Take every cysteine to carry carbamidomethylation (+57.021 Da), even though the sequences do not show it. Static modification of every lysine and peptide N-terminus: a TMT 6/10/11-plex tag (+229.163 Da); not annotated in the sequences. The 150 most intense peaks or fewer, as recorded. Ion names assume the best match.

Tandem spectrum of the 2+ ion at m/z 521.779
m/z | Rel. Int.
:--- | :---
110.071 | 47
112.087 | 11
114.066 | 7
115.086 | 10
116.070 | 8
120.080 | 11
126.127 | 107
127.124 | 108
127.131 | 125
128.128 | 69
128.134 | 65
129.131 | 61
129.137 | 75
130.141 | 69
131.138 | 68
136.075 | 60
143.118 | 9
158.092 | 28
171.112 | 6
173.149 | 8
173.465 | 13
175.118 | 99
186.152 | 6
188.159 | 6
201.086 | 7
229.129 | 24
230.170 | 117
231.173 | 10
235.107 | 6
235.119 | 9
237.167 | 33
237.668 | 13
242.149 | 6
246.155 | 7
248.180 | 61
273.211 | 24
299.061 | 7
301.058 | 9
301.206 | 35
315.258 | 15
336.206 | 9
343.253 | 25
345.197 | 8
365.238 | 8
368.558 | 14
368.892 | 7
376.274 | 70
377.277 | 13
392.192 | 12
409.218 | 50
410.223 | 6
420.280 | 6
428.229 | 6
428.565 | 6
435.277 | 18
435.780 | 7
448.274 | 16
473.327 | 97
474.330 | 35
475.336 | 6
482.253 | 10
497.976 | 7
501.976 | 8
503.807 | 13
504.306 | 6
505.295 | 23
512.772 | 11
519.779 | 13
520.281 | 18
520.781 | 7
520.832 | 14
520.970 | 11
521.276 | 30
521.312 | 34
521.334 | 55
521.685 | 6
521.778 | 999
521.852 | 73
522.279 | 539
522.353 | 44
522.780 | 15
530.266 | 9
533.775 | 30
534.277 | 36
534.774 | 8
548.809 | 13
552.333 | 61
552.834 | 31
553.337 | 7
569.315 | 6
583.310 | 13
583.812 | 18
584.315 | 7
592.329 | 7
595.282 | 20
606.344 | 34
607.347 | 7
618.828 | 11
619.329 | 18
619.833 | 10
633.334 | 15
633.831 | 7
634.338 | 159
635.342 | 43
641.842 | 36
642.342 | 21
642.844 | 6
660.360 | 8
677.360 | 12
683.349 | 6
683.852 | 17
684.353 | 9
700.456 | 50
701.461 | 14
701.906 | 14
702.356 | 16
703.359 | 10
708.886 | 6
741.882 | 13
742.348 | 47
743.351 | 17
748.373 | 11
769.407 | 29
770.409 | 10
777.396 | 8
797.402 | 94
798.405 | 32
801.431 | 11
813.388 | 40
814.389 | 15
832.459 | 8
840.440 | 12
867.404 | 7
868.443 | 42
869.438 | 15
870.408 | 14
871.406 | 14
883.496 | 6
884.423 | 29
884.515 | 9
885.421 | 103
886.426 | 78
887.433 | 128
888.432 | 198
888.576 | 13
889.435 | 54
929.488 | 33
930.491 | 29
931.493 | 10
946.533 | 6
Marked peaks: 112.087 -> imm R-17, 120.080 -> imm F, 126.127 -> tag reporter, 127.124 -> tag reporter, 127.131 -> tag reporter, 128.128 -> tag reporter, 128.134 -> tag reporter, 129.131 -> tag reporter, 129.137 -> tag reporter, 130.141 -> tag reporter, 131.138 -> tag reporter, 136.075 -> imm Y, 158.092 -> y1-17, 175.118 -> y1, 229.129 -> y2-17, 230.170 -> cleaved tag, 231.173 -> cleaved tag 13C, 246.155 -> y2, 273.211 -> a1, 301.206 -> b1, 392.192 -> y3-17, 409.218 -> y3, 410.223 -> y3 13C, 420.280 -> a2, 448.274 -> b2, 505.295 -> b3, 512.772 -> precursor-18^2, 521.778 -> precursor^2, 522.279 -> precursor^2 13C, 522.780 -> precursor^2 13C2, 595.282 -> y5, 606.344 -> a4, 607.347 -> a4 13C, 634.338 -> b4, 635.342 -> b4 13C, 742.348 -> y6, 743.351 -> y6 13C, 769.407 -> a5, 770.409 -> a5 13C, 797.402 -> b5, 798.405 -> b5 13C, 840.440 -> a6, 868.443 -> b6
Candidate peptides: {"AFGEYAR": "99%"}
Explained intensity: 59%
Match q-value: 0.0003
Source protein: Zn(2)-C6 fungal-type domain-containing protein (CTHT_0048430, G0SB04)

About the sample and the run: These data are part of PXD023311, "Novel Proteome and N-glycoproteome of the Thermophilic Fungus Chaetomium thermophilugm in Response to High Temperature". Sample from Thermochaetoides thermophila. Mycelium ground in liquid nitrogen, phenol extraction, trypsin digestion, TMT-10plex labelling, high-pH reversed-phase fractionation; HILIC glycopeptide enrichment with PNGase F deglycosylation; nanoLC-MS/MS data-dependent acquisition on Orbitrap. Peptides were produced with trypsin as the protease. Instrument used: Q Exactive Plus. Fragmentation used: HCD.